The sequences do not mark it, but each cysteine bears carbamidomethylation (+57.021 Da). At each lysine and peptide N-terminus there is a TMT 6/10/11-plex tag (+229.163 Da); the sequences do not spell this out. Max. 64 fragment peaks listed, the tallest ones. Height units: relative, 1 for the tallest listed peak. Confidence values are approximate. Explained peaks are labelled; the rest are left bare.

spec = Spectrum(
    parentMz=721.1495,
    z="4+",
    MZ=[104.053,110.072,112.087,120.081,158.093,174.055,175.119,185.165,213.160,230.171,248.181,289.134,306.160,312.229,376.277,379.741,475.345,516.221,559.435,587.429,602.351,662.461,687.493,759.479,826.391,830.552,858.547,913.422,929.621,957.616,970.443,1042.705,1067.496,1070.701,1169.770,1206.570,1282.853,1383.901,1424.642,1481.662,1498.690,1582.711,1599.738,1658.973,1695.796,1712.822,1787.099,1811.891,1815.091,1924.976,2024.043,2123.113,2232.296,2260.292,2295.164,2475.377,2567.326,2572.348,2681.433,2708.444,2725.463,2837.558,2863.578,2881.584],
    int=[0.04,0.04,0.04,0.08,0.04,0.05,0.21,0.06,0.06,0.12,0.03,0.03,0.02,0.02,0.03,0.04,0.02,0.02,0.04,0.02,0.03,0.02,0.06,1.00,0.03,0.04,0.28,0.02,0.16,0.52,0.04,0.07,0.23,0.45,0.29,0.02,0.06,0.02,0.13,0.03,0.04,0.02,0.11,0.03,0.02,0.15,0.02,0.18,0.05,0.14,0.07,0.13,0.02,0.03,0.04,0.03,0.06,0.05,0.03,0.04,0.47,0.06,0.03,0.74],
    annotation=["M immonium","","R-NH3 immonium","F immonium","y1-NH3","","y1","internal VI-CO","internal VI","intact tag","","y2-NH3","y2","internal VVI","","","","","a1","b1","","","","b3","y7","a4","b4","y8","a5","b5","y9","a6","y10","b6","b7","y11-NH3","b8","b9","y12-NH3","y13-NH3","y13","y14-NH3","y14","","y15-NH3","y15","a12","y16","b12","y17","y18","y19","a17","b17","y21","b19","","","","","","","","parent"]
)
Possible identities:
1. KGDVVIVLTGW[Dioxidation]RPGSGFTNTMR (90%)
Chemical formula: C122[13C]8H211N33[15N]2O36S | Calculated mass: 2880.5686 Da | Mass error: +0.1 ppm | Explained intensity: 84% | Backbone bonds with an ion: 16 of 21 | Source protein: Pyruvate kinase PKM (PKM, P14618) | Precursor neutral mass: 2880.569 Da | Residues the ladder does not order: G2-D3, G10-R12, G16-F17, T18-N19

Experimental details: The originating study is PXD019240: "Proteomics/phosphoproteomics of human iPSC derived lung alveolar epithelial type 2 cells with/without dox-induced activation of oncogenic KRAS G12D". Source organism: Homo sapiens. Sample conditions: strain: iPSC line with NKX2-1 GFP and SFTPC tdTomato reporters; material: iPSC-derived alveolar epithelial type 2 cells; genotype: doxycycline-inducible KRAS G12D in AAVS1; extract: whole proteome; tmt mix: doxycycline vs vehicle. Protease: trypsin. The spectra were recorded on Q Exactive HF-X. Fragment m/z values are singly charged equivalents where a charge could be assigned, and as recorded otherwise.